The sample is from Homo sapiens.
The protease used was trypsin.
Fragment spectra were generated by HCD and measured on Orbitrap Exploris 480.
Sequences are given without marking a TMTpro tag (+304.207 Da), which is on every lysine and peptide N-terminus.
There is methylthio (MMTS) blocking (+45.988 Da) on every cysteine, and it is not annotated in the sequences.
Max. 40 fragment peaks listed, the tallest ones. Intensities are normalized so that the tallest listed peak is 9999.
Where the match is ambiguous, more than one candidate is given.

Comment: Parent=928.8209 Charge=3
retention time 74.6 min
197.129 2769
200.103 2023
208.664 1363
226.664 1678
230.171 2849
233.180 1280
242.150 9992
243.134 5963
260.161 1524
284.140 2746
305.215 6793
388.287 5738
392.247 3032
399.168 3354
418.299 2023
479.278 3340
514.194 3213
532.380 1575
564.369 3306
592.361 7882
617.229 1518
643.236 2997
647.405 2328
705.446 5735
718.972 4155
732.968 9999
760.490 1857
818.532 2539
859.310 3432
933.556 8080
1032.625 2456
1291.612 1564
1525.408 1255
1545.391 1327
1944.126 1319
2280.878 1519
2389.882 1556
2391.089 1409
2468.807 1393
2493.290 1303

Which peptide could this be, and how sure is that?
SSILLDVKPWDDETDMAQL, probability 0.99

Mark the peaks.
732.968 b8²⁺ | 242.150 y2-H2O | 933.556 b6 | 592.361 b3 | 305.215 tag ion | 243.134 y2-NH3 | 705.446 b4 | 399.168 int PWD | 479.278 b2 | 564.369 a3 | 514.194 int PWDD | 392.247 b1 | 643.236 int PWDDE | 284.140 int PW | 818.532 b5 | 1032.625 b7 | 647.405 int DVK | 200.103 int AQ | 760.490 int LDVK | 532.380 int VK | 260.161 y2

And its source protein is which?
Elongation factor 1-delta (EEF1D, P29692), residues 196 to 214.

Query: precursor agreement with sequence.
The m/z should be 928.8256 in theory, so the error is -5.0 ppm.

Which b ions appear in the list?
b1, b2, b3, b4, b5, b6, b7 and b8.